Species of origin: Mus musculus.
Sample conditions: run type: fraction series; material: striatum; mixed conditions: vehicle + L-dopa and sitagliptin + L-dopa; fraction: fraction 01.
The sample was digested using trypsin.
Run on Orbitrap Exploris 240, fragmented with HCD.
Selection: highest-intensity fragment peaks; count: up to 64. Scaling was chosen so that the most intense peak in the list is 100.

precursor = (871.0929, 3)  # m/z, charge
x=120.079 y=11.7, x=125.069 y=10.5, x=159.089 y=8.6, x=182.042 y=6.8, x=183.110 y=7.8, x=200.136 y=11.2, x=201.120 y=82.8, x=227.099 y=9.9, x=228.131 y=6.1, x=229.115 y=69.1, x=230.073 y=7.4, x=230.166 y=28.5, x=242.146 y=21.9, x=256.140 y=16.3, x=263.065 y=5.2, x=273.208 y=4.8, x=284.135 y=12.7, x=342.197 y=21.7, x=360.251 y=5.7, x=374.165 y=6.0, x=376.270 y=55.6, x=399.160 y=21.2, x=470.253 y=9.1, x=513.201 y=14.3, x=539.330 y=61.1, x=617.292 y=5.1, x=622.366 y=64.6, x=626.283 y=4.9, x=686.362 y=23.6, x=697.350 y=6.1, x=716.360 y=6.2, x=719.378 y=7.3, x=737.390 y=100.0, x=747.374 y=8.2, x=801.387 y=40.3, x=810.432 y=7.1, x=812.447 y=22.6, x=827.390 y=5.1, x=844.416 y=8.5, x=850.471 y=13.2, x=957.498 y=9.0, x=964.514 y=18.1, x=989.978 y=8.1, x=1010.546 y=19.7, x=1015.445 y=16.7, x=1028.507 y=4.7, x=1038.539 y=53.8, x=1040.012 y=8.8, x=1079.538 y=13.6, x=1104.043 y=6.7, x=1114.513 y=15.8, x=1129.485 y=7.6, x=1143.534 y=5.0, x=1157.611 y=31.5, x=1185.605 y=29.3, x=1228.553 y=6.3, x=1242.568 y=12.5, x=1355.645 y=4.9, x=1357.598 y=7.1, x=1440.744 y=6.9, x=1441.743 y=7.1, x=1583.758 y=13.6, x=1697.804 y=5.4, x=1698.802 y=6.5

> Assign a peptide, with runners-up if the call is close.
* DLLQVSRPEFPWDNIDM(ox)YK(tmt) (near certain)

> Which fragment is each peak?
737.390: y4-64
201.120: a2
229.115: b2
622.366: y3-64
539.330: y2
376.270: y1
1038.539: b9
801.387: y4
1157.611: a10
1185.605: b10
230.166: tag ion
686.362: y3
812.447: b7
242.146: int LQ
342.197: b3
399.160: int PWD
1010.546: a9
964.514: y6-64
256.140: int PW-28
513.201: int PWDN
1079.538: y7-64
1583.758: b13
850.471: y5-64
284.135: int PW
120.079: imm F
200.136: int QV-28
227.099: int PE
470.253: b4
159.089: imm W
230.073: int DN
1698.802: b14 isotope
228.131: int QV
374.165: int PEF
1697.804: b14
263.065: int DM(ox)
1143.534: y7
626.283: int PWDNI
1028.507: y6

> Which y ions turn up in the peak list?
y1, y2, y3, y4, y6 and y7.

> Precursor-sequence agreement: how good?
The error is -16.2 ppm, given a calculated m/z of 871.1070.